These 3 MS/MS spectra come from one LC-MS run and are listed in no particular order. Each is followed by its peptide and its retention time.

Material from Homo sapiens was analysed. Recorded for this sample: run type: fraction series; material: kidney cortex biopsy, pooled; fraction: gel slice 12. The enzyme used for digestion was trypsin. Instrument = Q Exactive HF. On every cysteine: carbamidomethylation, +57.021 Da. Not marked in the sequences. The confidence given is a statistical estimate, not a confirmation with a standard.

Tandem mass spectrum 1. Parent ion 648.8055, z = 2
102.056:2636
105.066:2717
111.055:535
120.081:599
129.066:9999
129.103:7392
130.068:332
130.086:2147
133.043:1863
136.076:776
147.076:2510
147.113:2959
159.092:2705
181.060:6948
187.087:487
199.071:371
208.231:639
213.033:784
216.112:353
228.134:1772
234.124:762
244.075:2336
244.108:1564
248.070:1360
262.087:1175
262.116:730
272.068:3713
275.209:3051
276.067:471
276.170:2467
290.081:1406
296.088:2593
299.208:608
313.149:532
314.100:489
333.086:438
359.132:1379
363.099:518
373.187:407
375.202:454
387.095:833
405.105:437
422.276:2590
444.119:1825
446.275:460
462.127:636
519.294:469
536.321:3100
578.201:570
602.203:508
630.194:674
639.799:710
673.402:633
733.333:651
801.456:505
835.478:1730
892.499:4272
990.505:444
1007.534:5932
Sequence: (+42.01)-SCDGWLNFKK [0.85]
Interpreted peaks:
- 102.06: a1
- 120.08: immonium F
- 129.10: y1-H2O
- 130.09: y1-NH3
- 133.04: immonium C(cam)
- 147.11: y1
- 159.09: immonium W
- 216.11: int GW-CO
- 228.13: int LN
- 234.12: int NF-CO
- 244.11: int GW
- 248.07: int CD-CO
- 262.09: a2
- 262.12: int NF
- 272.07: b2-H2O
- 275.21: y2
- 276.07: int CD
- 276.17: int FK
- 290.08: b2
- 333.09: int CDG
- 359.13: int DGW
- 375.20: int LNF
- 387.10: b3-H2O
- 405.11: b3
- 422.28: y3
- 444.12: b4-H2O
- 462.13: b4
- 519.29: y4-NH3
- 536.32: y4
- 630.19: b5-H2O
- 639.80: parent-H2O^2
- 835.48: y6
- 892.50: y7
- 990.51: y8-NH3
- 1007.53: y8
tR = 47.9 min

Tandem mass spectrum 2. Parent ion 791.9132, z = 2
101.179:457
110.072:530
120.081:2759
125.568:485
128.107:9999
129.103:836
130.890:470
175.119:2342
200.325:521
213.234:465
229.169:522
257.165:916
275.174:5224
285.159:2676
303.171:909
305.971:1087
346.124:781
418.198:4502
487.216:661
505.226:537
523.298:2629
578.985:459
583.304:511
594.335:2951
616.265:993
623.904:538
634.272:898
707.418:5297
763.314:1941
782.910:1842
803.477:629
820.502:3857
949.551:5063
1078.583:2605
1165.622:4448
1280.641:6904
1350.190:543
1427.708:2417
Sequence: (+42.01)-IFDSEEILAGYKR [0.90]
Interpreted peaks:
- 120.08: immonium F
- 128.11: a1
- 175.12: y1
- 275.17: a2
- 285.16: b2-H2O
- 303.17: b2
- 346.12: int SEE
- 418.20: b3
- 487.22: b4-H2O
- 505.23: b4
- 523.30: y4
- 583.30: y10^2
- 594.34: y5
- 616.27: b5-H2O
- 634.27: b5
- 707.42: y6
- 763.31: b6
- 782.91: parent-H2O^2
- 803.48: y7-NH3
- 820.50: y7
- 949.55: y8
- 1078.58: y9
- 1165.62: y10
- 1280.64: y11
- 1427.71: y12
tR = 64.3 min

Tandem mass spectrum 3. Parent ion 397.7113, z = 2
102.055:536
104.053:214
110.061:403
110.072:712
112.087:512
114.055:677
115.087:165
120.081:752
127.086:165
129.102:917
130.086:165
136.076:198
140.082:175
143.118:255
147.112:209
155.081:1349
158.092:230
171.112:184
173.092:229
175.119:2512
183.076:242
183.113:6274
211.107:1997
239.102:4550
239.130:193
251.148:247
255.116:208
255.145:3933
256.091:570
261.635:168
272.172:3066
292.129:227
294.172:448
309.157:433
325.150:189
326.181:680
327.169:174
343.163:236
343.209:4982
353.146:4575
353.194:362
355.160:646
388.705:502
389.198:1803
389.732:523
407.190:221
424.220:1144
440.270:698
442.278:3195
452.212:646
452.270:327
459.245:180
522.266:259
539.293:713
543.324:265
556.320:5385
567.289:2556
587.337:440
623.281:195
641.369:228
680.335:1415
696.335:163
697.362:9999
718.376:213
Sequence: (+26.02)-SSPGPAPR [0.90]
Interpreted peaks:
- 112.09: immonium R-NH3
- 114.06: b1
- 158.09: y1-NH3
- 173.09: a2
- 175.12: y1
- 183.08: b2-H2O
- 255.15: y2-NH3
- 272.17: y2
- 326.18: y3-NH3
- 327.17: a4
- 343.21: y3
- 355.16: b4
- 388.71: parent-H2O^2
- 389.20: parent-NH3^2
- 424.22: a5
- 440.27: y4
- 452.21: b5
tR = 23.9 min